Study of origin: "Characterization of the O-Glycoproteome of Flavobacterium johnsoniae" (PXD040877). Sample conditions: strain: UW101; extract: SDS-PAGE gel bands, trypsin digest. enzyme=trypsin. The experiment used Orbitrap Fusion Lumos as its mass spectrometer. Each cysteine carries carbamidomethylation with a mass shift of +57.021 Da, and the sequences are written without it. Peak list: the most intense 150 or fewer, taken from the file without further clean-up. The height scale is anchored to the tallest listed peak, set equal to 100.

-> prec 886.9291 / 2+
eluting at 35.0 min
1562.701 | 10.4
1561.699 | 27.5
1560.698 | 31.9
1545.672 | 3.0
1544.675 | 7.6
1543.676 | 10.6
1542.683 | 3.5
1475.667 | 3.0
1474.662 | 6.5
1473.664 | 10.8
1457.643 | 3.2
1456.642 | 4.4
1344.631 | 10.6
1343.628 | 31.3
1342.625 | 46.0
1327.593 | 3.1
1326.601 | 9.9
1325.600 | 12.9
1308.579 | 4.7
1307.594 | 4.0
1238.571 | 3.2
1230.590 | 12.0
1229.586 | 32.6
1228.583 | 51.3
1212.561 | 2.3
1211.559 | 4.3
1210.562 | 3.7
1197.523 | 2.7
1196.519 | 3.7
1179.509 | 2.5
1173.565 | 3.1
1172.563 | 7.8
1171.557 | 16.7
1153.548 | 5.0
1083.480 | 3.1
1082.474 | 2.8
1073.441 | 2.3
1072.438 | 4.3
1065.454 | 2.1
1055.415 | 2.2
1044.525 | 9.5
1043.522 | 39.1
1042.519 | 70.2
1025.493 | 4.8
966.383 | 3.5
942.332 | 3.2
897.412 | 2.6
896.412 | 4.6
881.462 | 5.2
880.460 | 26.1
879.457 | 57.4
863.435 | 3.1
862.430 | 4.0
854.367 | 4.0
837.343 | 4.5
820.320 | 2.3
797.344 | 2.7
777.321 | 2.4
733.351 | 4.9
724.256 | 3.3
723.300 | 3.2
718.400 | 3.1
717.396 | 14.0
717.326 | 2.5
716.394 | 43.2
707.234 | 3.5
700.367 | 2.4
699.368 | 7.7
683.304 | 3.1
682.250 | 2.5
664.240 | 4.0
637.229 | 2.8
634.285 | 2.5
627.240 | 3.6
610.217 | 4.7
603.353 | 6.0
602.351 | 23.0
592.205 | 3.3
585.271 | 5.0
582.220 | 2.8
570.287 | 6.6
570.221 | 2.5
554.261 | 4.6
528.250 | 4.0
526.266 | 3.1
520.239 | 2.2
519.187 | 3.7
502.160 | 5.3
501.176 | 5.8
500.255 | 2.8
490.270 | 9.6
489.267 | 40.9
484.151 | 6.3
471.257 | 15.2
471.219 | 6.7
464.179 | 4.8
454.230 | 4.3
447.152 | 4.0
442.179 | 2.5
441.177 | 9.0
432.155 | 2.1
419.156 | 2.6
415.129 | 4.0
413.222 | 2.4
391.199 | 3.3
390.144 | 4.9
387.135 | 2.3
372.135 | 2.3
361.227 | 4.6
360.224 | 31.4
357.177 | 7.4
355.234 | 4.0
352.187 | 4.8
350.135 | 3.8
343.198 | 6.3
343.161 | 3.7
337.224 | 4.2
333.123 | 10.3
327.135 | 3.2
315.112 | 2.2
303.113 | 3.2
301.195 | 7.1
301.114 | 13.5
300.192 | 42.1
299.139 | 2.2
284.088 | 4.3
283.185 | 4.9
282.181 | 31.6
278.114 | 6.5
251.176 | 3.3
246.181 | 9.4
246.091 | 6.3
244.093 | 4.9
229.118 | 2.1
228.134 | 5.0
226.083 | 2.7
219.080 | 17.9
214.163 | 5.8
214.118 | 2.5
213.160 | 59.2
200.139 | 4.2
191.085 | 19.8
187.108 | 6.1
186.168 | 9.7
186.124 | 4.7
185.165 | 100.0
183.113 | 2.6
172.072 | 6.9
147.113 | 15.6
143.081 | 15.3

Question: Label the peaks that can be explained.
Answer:
y1 147.113
y2 246.181
y3 360.224
y4 489.267
y5 602.351
y6 716.394
y7 879.457
y8 1042.519
y9 1171.557
y10 1228.583
y11 1342.625
y12 1473.664
y13 1560.698
b2 213.160
b3 300.192
y3-NH3 343.198
y4-H2O 471.257
y6-NH3 699.368
y7-NH3 862.430
y8-NH3 1025.493
y9-H2O 1153.548
y10-H2O 1210.562
y10-NH3 1211.559
y11-NH3 1325.600
y12-NH3 1456.642
y13-H2O 1542.683
y13-NH3 1543.676
b3-H2O 282.181
b4-H2O 413.222
b5-NH3 528.250
b6-NH3 585.271
a2 185.165
int(NG) 172.072
int(NV-CO) 186.124
int(VS) 187.108
int(SM-CO) 191.085
int(NI-CO) 200.139
int(NV) 214.118
int(SM) 219.080
int(EN-H2O) 226.083
int(NI) 228.134
int(EN) 244.093
int(MN) 246.091
int(YN) 278.114
int(YY-CO) 299.139
int(NGE) 301.114
int(MNG) 303.113
int(SMN-H2O) 315.112
int(YY) 327.135
int(SMN) 333.123
int(ENV) 343.161
int(GEY) 350.135
int(NIE) 357.177
int(SMNG) 390.144
int(YNI) 391.199
int(MNGE) 432.155
int(YYN) 441.177
int(NGEY) 464.179
int(NIEN) 471.219
int(YNIE) 520.239
int(YYNI) 554.261
int(EYYN) 570.221
a2 M+1 186.168
b2 M+1 214.163
b3-H2O M+1 283.185
b3 M+1 301.195
y3 M+1 361.227
int(YYN) M+1 442.179
y4 M+1 490.270
y5 M+1 603.353
y6-NH3 M+1 700.367
y6 M+1 717.396
y6 M+2 718.400
y7-NH3 M+1 863.435
y7 M+1 880.460
y7 M+2 881.462
y8 M+1 1043.522
y8 M+2 1044.525
y9 M+1 1172.563
y9 M+2 1173.565
y10-NH3 M+1 1212.561
y10 M+1 1229.586
y10 M+2 1230.590
y11-NH3 M+1 1326.601
y11 M+1 1343.628
y11 M+2 1344.631
y12-NH3 M+1 1457.643
y12 M+1 1474.662
y12 M+2 1475.667
y13-NH3 M+1 1544.675
y13-NH3 M+2 1545.672
y13 M+1 1561.699
y13 M+2 1562.701

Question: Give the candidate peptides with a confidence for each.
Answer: {"LVSMNGEYYNIENVK": "secure"}

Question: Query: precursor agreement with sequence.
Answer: The error is -0.8 ppm, given a calculated m/z of 886.9298.

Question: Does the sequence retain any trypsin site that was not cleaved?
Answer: No.